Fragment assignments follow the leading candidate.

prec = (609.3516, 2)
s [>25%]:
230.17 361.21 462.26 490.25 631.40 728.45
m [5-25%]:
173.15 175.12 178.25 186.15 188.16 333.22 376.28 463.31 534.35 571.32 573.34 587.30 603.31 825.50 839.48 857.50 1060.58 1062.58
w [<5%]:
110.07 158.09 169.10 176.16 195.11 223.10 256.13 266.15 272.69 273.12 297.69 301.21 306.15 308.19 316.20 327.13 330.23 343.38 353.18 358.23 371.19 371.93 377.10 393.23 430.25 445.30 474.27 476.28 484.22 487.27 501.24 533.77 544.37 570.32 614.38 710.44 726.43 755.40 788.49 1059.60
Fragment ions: 169.10 = internal PA, 195.11 = internal PP, 230.17 = tag ion, 256.13 = internal PAS, 266.15 = internal PPA, 316.20 = y4 2+, 333.22 = a1, 353.18 = internal PPAS, 361.21 = b1, 376.28 = y1, 445.30 = y2-H2O, 462.26 = a2, 463.31 = y2, 490.25 = b2, 534.35 = y3, 587.30 = b3, 631.40 = y4, 710.44 = y5-H2O, 728.45 = y5, 755.40 = b5, 839.48 = y6-H2O, 857.50 = y6
Peptide call: (+229.16)-MEPPASK(+229.16) (99%)
Modifications: a TMT 6/10/11-plex tag on the N-terminus and a TMT 6/10/11-plex tag on K7
Monoisotopic mass: 1216.6891 Da
Explained intensity: 71%
Protein's organism: Homo sapiens
Residues the ladder does not order: none

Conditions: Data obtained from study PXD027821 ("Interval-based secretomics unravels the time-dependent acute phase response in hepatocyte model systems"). The biological material was derived from Homo sapiens. Secretomes dried, processed by SP3, digested with trypsin/LysC, TMT-labelled, pooled, high-pH reversed-phase fractionated into 8 fractions; nanoLC C18 50 cm, DDA on Q Exactive Plus or Orbitrap Fusion Lumos. The digest was prepared with trypsin.